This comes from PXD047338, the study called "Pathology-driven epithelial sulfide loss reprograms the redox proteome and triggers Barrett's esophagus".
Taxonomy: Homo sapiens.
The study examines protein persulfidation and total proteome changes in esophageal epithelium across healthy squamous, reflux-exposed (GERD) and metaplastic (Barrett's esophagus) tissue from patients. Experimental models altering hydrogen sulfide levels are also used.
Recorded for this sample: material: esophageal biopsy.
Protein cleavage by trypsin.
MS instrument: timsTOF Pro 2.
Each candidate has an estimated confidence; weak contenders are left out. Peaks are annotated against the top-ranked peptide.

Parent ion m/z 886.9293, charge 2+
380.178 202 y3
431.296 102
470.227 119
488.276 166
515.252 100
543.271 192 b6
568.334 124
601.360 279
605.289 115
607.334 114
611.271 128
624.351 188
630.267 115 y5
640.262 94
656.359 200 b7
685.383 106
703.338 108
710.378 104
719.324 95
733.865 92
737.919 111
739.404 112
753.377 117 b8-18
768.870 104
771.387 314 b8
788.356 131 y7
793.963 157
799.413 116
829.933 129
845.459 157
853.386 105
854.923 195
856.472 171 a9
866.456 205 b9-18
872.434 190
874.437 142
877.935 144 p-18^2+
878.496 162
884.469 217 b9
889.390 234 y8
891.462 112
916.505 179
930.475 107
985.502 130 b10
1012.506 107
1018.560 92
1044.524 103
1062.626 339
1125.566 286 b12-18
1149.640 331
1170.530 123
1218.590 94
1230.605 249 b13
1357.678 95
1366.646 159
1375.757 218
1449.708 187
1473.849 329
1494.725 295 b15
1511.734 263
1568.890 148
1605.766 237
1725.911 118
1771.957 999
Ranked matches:
  LGISGDIDLTSASYTM[+15.9949]I (secure)
PTMs: oxidation on M16 | Calculated monoisotopic mass: 1771.8550 Da | Precursor error: -6.2 ppm | Explained intensity: 28% | Bond coverage: 9 of 16 | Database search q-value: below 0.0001 | Organism: Homo sapiens | Residues the ladder does not order: L1-D6, S11-A12, M16-I17